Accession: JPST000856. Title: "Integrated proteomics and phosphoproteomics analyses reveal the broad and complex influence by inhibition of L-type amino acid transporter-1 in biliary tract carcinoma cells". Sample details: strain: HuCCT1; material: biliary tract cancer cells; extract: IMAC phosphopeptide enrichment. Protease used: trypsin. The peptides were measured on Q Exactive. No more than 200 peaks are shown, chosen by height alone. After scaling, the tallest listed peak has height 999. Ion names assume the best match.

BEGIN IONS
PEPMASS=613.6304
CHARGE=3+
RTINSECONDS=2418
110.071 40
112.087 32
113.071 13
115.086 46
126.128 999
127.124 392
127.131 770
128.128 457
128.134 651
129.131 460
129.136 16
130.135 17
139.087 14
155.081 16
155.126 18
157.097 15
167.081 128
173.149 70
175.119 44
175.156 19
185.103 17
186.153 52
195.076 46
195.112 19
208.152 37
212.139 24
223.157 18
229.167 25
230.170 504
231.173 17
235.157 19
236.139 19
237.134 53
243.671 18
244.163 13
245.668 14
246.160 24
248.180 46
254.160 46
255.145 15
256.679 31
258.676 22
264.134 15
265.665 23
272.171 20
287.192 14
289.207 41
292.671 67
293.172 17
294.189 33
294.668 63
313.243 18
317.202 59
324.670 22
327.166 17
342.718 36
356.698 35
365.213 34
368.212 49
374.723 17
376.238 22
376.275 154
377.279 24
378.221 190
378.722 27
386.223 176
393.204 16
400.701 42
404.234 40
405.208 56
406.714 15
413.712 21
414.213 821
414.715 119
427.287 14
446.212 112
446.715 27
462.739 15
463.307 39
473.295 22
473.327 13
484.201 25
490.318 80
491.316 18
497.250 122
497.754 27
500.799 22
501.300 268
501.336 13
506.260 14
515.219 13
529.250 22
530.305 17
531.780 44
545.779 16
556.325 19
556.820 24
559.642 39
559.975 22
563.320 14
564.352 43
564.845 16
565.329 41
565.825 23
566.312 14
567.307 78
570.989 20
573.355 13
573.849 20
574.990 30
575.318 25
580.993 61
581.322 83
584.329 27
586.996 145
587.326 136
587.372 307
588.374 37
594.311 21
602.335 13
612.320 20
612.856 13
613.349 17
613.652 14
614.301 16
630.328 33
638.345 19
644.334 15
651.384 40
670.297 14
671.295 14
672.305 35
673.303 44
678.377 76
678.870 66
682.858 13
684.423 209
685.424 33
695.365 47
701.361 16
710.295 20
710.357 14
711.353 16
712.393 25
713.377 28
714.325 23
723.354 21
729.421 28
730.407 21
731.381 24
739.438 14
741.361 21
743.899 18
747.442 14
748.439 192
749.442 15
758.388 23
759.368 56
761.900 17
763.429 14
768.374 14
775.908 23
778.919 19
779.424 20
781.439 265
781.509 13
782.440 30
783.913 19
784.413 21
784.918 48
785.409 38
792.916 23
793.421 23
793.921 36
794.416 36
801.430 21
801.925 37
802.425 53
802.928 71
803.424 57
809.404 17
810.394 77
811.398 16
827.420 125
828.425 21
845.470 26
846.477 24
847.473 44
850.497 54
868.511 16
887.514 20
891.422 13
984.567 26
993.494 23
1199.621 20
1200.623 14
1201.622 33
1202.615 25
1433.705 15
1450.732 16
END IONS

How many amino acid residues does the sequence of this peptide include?
Peptide length = 12 residues.

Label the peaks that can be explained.
imm. R-NH3: 112.087
tag reporter: 126.128
tag reporter: 127.124
tag reporter: 127.131
tag reporter: 128.128
tag reporter: 128.134
tag reporter: 129.131
tag reporter: 129.136
tag reporter: 130.135
tag ion: 230.170
tag ion 13C: 231.173
y3++: 294.189
b3++: 324.670
y4++: 342.718
y1: 376.275
y1 13C: 377.279
b6++: 446.212
b6++ 13C: 446.715
y2-NH3: 473.295
y2: 490.318
b8-H3PO4++: 529.250
y3: 587.372
y3 13C: 588.374
b3-H2O: 630.328
y11-H3PO4++: 682.858
y4: 684.423
y4 13C: 685.424
b4-H2O: 701.361
b5-CH4SO: 712.393
b5-NH3: 759.368
b6-CH4SO: 827.420
b6-CH4SO 13C: 828.425
y6-H3PO4: 850.497
b6: 891.422

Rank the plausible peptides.
(tmt)-M(ox)RDAGDPS(ph)PPNK(tmt)
Estimated probability: 0.90